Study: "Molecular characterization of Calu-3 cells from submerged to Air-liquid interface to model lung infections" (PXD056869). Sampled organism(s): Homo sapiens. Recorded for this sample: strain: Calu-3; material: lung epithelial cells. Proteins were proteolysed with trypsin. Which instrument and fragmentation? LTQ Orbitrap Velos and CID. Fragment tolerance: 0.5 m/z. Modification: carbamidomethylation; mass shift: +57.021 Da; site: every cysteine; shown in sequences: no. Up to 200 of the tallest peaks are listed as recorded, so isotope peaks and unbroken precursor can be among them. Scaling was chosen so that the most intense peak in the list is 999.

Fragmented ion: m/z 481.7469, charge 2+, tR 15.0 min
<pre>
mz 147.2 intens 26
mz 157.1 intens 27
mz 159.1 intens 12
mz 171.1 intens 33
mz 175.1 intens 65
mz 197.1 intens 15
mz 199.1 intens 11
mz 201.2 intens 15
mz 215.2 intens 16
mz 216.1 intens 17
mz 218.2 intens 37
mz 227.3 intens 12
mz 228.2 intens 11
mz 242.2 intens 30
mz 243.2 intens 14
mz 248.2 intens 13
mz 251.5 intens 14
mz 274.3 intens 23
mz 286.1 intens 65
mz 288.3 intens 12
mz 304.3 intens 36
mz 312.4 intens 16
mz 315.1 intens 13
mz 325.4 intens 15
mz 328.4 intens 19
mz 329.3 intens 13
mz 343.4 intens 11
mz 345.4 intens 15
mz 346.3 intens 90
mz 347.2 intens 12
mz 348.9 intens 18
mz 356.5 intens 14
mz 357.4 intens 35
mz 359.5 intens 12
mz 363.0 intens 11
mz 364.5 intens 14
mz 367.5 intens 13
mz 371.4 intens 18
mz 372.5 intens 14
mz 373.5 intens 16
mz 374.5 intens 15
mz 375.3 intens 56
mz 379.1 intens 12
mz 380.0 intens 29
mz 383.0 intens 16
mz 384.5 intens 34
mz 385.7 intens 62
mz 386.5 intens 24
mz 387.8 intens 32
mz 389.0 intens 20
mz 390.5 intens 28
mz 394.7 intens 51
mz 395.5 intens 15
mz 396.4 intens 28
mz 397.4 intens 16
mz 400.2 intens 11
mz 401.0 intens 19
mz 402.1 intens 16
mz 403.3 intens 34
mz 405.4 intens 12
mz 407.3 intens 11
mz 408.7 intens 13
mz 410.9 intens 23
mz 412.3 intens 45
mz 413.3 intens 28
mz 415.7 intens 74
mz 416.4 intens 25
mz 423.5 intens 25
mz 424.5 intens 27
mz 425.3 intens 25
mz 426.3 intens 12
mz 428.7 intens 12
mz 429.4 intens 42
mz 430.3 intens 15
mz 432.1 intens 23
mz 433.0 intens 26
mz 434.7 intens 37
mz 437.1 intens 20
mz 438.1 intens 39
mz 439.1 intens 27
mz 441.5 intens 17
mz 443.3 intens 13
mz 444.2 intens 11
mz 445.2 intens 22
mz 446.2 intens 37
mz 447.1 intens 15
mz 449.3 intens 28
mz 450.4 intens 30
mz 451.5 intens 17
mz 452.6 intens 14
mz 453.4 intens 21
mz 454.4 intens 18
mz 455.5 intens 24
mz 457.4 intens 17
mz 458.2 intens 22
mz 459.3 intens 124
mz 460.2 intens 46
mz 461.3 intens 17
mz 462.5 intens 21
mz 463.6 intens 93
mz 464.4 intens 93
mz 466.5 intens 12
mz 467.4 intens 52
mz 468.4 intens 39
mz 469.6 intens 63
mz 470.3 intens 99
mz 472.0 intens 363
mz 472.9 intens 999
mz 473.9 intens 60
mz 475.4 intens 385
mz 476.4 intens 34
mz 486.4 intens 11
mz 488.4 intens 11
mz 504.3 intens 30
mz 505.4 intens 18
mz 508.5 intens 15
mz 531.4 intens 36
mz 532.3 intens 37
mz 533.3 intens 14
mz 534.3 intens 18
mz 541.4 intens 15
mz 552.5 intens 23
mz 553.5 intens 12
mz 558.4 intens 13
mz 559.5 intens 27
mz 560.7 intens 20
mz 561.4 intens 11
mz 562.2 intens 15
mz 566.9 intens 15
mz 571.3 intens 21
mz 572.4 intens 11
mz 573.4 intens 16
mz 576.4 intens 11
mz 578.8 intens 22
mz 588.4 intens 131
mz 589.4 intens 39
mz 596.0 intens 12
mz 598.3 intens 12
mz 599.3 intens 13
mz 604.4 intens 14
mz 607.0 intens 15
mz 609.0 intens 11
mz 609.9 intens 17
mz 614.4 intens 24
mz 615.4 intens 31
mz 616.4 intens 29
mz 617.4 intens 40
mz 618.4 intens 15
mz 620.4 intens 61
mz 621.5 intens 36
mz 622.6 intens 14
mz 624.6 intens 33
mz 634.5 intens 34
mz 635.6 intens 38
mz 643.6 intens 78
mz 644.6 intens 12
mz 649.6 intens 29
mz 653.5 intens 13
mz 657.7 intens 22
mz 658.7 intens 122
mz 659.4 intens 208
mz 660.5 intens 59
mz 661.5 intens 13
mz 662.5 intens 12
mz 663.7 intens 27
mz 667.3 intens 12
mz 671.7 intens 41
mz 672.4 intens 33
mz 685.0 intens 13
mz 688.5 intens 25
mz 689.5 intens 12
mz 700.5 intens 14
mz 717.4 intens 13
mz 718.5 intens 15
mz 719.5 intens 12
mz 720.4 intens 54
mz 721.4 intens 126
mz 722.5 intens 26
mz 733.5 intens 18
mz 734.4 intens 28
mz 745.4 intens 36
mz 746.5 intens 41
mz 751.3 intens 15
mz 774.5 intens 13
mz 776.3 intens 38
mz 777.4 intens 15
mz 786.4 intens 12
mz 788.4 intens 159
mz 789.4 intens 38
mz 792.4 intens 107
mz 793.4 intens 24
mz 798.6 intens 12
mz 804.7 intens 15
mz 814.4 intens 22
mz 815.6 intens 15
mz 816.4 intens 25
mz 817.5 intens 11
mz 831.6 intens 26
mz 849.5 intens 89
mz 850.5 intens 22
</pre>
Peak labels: y2 +AK (218.2), y3 +Q (346.3), y4 +I (459.3), y5 +E (588.4), y6 +A (659.4), y7 +E (788.4), b2 +SS (175.1), b4 +EA (375.3), b5 +E (504.3), b6 +I (617.4), b7 +Q (745.4), b8 +A (816.4), y5-NH3 (571.3), b2-H2O (157.1), b3-H2O (286.1), parent-H2O^2 (472.9), y4 13C (460.2), y5 13C (589.4), b6 13C (618.4), y6 13C (660.5), y7 13C (789.4), b8 13C (817.5)
Call: SSEAEIQAK
Conf.: confident
Next best: nothing close
Monoisotopic mass: 961.4716 Da
Precursor mass error: +7.9 ppm
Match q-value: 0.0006
Protein: Plectin (PLEC, Q15149)
Protein positions: 1565-1573
Protein's organism: Homo sapiens
Measured neutral mass: 961.479 Da
Order not fixed by the main ion series: none